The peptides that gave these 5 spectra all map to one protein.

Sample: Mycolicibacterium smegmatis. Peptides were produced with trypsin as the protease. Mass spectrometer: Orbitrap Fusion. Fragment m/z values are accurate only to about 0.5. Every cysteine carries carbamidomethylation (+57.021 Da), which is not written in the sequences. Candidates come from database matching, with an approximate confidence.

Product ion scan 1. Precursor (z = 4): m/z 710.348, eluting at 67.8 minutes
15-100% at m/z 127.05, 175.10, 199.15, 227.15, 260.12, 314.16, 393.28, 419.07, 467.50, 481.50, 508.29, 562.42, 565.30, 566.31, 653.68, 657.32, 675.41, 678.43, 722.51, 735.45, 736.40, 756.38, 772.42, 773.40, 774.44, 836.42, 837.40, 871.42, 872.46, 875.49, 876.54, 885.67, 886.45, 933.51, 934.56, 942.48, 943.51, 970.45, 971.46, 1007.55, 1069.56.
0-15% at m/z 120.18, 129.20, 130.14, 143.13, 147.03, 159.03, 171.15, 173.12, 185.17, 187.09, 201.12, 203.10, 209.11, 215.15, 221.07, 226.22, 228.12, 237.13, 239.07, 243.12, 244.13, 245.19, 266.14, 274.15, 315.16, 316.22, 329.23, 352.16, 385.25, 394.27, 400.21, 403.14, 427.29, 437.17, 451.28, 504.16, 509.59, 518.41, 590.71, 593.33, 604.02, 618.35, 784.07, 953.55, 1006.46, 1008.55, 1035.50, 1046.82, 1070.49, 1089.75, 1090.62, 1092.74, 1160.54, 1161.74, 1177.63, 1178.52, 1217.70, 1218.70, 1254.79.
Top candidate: DGTFVHVDVVPETHKEDPTGIGDAFR - 99%
Assignments: y1 (175.10) | y3 (393.28) | y4 (508.29) | y5 (565.30) | y6 (678.43) | y7 (735.45) | y8 (836.42) | y9 (933.51) | y11 (1177.63) | y14(2+) (772.42) | y16(2+) (885.67) | b2 (173.12) | b3 (274.15) | b6 (657.32) | b6(2+) (329.23) | b7 (756.38) | b8 (871.42) | b9 (970.45) | b10 (1069.56) | b17(2+) (953.55) | a9 (942.48) | y11-17 or y21(2+) (1160.54) | F immonium (120.18) | y3+i (394.27) | y5+i (566.31) | y7+i (736.40) | b8+i (872.46) | y9+i (934.56) | b9+i (971.46) | b10+i (1070.49) | y11+i (1178.52)

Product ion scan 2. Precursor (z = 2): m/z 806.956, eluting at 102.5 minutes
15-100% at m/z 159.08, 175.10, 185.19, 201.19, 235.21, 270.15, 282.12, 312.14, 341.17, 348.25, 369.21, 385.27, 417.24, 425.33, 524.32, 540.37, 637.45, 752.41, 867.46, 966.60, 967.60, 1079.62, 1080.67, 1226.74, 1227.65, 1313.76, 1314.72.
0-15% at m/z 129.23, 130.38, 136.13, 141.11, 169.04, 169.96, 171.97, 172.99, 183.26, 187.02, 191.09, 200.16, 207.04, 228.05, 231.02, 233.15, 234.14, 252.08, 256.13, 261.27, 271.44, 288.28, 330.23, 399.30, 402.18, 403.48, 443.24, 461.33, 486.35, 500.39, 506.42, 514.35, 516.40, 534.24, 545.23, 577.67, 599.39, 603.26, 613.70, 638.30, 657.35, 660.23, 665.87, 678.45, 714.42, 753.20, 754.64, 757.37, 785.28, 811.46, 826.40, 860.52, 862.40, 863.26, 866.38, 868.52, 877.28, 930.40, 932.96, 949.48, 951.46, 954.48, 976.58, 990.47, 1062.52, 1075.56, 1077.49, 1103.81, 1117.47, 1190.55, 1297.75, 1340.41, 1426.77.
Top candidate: VSLSFLVDDLVIHR - 99%
Assignments: y1 (175.10) | y2 (312.14) | y3 (425.33) | y4 (524.32) | y5 (637.45) | y6 (752.41) | y7 (867.46) | y8 (966.60) | y9 (1079.62) | y9(2+) (540.37) | y10 (1226.74) | y11 (1313.76) | y11(2+) (657.35) | y12 (1426.77) | y13(2+) (757.37) | b2 (187.02) | b5 (534.24) | b9 (976.58) | y8-17 (949.48) | y9-17 (1062.52) | b2-18 (169.04) | b3-18 (282.12) | b4-18 (369.21) | b5-18 (516.40) | a2 (159.08) | y4-18 or a5 (506.42) | y5+i (638.30) | y7+i (868.52) | y8+i (967.60) | y9+i (1080.67) | y11+i (1314.72)

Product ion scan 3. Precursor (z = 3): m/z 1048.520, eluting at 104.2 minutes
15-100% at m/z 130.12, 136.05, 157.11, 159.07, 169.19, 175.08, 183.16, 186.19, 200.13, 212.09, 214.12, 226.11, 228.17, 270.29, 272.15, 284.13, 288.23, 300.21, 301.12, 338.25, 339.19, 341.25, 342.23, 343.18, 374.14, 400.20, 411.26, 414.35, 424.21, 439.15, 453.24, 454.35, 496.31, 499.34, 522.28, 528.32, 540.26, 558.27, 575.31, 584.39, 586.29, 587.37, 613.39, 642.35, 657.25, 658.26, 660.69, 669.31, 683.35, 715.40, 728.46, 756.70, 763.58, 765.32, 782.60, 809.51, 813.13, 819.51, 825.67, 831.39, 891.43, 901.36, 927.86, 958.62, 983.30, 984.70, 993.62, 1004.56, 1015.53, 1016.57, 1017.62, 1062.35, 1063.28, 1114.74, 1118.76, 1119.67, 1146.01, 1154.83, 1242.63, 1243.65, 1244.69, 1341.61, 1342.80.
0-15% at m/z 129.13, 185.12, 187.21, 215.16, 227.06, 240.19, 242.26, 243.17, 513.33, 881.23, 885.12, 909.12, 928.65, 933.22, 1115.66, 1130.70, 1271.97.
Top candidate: GGVAGNM[Oxidation]AYAIGVLGGDVALVGAVGKDFDDYR - 99%
Assignments: y1 (175.08) | y2 (338.25) | y3 (453.24) | y5 (715.40) | y7 (958.62) | y8 (1015.53) | y11 (1242.63) | y12 (1341.61) | y14(2+) (763.58) | y15(2+) (813.13) | y21(2+) (1062.35) | y22(2+) (1118.76) | b3 (214.12) | y1-18 (157.11) | b7-17 (586.29) | b10-17 (891.43) | a3 (186.19) | Y immonium (136.05) | y8+i (1016.57)

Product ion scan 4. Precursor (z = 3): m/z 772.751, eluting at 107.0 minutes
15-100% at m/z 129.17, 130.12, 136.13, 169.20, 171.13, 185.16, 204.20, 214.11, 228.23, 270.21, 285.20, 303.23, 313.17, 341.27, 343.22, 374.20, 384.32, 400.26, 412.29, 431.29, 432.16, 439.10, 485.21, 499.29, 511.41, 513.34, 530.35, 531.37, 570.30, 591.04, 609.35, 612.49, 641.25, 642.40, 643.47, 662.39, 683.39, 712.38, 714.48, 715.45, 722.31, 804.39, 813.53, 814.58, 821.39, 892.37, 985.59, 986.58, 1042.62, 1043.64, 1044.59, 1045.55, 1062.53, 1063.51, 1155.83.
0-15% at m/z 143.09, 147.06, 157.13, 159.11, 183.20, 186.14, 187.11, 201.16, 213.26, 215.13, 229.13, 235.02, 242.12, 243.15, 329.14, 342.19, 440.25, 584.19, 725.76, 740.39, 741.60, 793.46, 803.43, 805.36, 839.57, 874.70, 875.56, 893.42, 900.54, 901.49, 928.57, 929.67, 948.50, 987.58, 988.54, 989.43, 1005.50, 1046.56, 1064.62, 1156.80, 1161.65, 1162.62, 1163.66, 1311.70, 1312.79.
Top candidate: GGVAGNMAYAIGVLGGDVALVGAVGK - 99%
Assignments: y1 (147.06) | y2 (204.20) | y3 (303.23) | y4 (374.20) | y5 (431.29) | y6 (530.35) | y7 (643.47) | y8 (714.48) | y9 (813.53) | y10 (928.57) | y11 (985.59) | y12 (1042.62) | y13 (1155.83) | y15 (1311.70) | b3 (214.11) | b4 (285.20) | b9 (821.39) | b10 (892.37) | b11 (1005.50) | b12 (1062.53) | b13 (1161.65) | y1-18 (129.17) | y6-17 (513.34) | b7-17 (570.30) | b8-17 (641.25) | b9-17 (804.39) | Y immonium (136.13) | y5+i (432.16) | y6+i (531.37) | b8-17+i (642.40) | b9-17+i (805.36) | b10+i (893.42) | y11+i (986.58) | y12+i (1043.64) | b12+i (1063.51) | y13+i (1156.80) | y15+i (1312.79)

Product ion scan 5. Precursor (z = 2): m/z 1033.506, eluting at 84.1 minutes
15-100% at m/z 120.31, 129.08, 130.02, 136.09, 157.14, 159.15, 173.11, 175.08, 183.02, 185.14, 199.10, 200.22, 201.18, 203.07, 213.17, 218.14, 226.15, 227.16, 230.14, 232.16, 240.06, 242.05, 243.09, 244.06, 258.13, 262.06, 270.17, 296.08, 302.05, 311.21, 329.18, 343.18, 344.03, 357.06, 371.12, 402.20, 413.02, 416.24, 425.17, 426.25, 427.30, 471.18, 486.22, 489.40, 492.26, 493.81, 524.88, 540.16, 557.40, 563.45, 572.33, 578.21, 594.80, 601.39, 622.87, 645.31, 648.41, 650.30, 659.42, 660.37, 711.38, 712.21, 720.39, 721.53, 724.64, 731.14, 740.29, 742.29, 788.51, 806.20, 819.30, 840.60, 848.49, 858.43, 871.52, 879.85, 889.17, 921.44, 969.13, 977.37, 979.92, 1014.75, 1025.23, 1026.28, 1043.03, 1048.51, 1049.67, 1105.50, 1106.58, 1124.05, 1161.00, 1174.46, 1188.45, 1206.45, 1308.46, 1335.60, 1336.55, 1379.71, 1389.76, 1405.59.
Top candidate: RLSEAYGAEAGTEIEQALSA - 99%
Assignments: y5 (489.40) | b2 (270.17) | b3 (357.06) | b4 (486.22) | b5 (557.40) | b6 (720.39) | b8 (848.49) | b9 (977.37) | b10 (1048.51) | b11 (1105.50) | b13 (1335.60) | y2-18 (159.15) | b5-17 (540.16) | a1 (129.08) | a2 (242.05) | a3 (329.18) | Y immonium (136.09) | b10+i (1049.67) | b11+i (1106.58) | b13+i (1336.55)

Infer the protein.
Adenosine kinase (MSMEG_4270, A0R059).

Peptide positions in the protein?
VSLSFLVDDLVIHR (33-46), GGVAGNMAYAIGVLGGDVALVGAVGK (47-72), GGVAGNMAYAIGVLGGDVALVGAVGKDFDDYR (47-78), DGTFVHVDVVPETHKEDPTGIGDAFR (235-260), RLSEAYGAEAGTEIEQALSA (306-325).

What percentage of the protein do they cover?
Of the 325 residues in the protein, the peptides cover 92, or 28%.